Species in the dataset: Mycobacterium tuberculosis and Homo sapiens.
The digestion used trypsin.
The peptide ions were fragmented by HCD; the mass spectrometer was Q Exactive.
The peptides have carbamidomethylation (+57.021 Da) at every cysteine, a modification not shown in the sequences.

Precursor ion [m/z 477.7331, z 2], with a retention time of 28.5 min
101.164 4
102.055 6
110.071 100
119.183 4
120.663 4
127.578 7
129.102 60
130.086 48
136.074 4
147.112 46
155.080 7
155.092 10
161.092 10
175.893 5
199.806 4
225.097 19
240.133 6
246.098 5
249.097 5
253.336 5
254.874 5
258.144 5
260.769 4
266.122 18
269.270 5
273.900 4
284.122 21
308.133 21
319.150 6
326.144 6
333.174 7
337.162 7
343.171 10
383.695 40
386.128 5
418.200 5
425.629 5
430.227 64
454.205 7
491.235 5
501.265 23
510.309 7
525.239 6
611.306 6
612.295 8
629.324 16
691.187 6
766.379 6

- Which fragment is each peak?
  147.112	y1
333.174	y3
430.227	y4
501.265	y5
629.324	y6
766.379	y7
383.695	y7 2+
326.144	b3
454.205	b4
525.239	b5
129.102	y1-H2O
130.086	y1-NH3
258.144	y2-H2O
611.306	y6-H2O
612.295	y6-NH3
418.200	y8-H2O 2+
308.133	b3-H2O
161.092	a2
155.080	internal-PG
225.097	internal-SH
266.122	internal-HQ
284.122	internal-PGE
337.162	internal-HQA
102.055	imm E
110.071	imm H

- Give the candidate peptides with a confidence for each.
  TSHQAPGEK, probability 99%

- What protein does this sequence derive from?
  Zinc-alpha-2-glycoprotein (AZGP1, P25311, Homo sapiens), residues 212 to 220.